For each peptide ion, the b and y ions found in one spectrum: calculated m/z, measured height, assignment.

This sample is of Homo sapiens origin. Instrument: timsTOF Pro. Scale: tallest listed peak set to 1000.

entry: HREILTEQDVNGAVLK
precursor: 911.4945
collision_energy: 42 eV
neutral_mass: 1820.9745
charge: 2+
mz: [359.265,430.302,487.324,536.294,601.367,700.435,815.462,879.468,943.521,1007.527,1122.554]
height: [1000,850,612,250,475,513,600,562,125,312,538]
ann: ["y3","y4","y5","b4","y6","y7","y8","b7","y9","b8","b9"]

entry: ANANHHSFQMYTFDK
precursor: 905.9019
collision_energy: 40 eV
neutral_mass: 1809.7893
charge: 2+
mz: [262.140,409.208,508.226,510.256,645.285,673.319,732.317,804.360,932.418,1007.444]
height: [543,1000,913,761,609,870,935,609,239,804]
ann: ["y2","y3","b5","y4","b6","y5","b7","y6","y7","b9"]

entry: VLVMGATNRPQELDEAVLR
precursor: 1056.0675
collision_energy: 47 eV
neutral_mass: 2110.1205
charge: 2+
mz: [312.228,387.271,458.309,587.351,1072.563,1169.616]
height: [570,1000,108,441,419,140]
ann: ["b3","y3","y4","y5","y9","y10"]

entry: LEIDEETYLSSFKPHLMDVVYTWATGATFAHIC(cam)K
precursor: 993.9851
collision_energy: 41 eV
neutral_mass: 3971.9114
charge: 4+
mz: [420.228,588.795,600.288,628.324,732.359,775.392,830.378,912.959,951.978,970.472,993.441,1004.498,1105.546,1255.612,1434.694]
height: [347,453,284,253,621,779,663,116,126,505,1000,263,253,221,442]
ann: ["y3","y11++","b5","y5","y13++","y6","b7","y16++","b16++","y17++","b8","y9","y10","b21++","b24++"]

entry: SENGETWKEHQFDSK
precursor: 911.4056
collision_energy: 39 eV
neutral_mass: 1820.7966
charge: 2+
mz: [234.145,388.146,496.240,517.189,624.299,761.358,890.400,932.411,1018.495,1061.453,1198.512]
height: [204,510,1000,224,898,204,306,245,449,714,224]
ann: ["y2","b4","y4","b5","y5","y6","y7","b8","y8","b9","b10"]

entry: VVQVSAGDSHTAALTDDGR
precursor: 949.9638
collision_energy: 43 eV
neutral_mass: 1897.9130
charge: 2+
mz: [232.140,327.203,347.167,426.271,462.194,513.303,563.242,584.340,676.326,747.363,756.389,818.400,843.421,919.448,980.480,1056.507,1081.527,1223.601,1315.587,1386.624,1473.656]
height: [708,1000,944,843,562,449,719,124,573,292,112,719,112,259,427,461,112,348,371,124,292]
ann: ["y2","b3","y3","b4","y4","b5","y5","b6","y6","y7","b8","y8","b9","y9","b10","y10","b11","b13","y13","y14","y15"]